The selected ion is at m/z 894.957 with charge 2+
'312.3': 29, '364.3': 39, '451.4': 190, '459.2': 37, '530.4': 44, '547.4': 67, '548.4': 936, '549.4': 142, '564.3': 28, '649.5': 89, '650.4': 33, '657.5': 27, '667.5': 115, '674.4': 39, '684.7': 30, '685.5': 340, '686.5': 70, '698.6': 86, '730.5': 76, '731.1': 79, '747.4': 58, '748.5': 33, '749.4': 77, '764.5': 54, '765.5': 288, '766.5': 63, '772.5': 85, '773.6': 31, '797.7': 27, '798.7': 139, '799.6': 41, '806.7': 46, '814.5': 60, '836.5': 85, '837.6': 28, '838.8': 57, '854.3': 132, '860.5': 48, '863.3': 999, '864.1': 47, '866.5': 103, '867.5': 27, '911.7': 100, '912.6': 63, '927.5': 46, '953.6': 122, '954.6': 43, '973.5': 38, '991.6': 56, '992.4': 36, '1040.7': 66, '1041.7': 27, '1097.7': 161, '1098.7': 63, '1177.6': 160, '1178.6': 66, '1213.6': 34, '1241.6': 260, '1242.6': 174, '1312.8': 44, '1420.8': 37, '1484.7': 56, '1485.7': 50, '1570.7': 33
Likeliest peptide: [Acetyl]-ATDM[Oxidation]SQGELIHPK[iTRAQ8plex]
Probability correct: 99%
Elemental formula: C69[13C]7H125N20[15N]O26S
Calculated mass: 1787.9031 Da
Share of listed intensity explained: 52%
Cleavages seen: 11 of 12
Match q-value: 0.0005
Source protein: Heterochromatin protein 1-binding protein 3 (Hp1bp3, Q6P747)
Position in protein: 2-14
Measured neutral mass: 1787.899 Da
Fragment annotation:
b(3)-H2O 312.3
y(1) 451.4
b(4)-H2O 459.2
y(2)-H2O 530.4
y(2) 548.4
y(2) iso1 549.4
b(5) 564.3
y(3)-H2O 667.5
b(6)-H2O 674.4
y(3) 685.5
y(3) iso1 686.5
y(10)++ 730.5
b(7) 749.4
y(4) 798.7
y(4) iso1 799.6
y(12)++ 838.8
b(8)-H2O 860.5
y(5) 911.7
y(5) iso1 912.6
b(9)-H2O 973.5
b(9) 991.6
b(9) iso1 992.4
y(6) 1040.7
y(6) iso1 1041.7
y(7) 1097.7
y(7) iso1 1098.7
a(11) 1213.6
b(11) 1241.6
b(11) iso1 1242.6
y(9) 1312.8

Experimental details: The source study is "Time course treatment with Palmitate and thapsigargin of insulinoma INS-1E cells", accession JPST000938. Sample species: Rattus rattus. Experimental condition: material: INS-1E insulinoma cells; strain: INS-1E. For digestion, trypsin was used. Peptides were fragmented with CID and the spectra were recorded on LTQ Orbitrap Velos. Fragment tolerance: 0.5 m/z.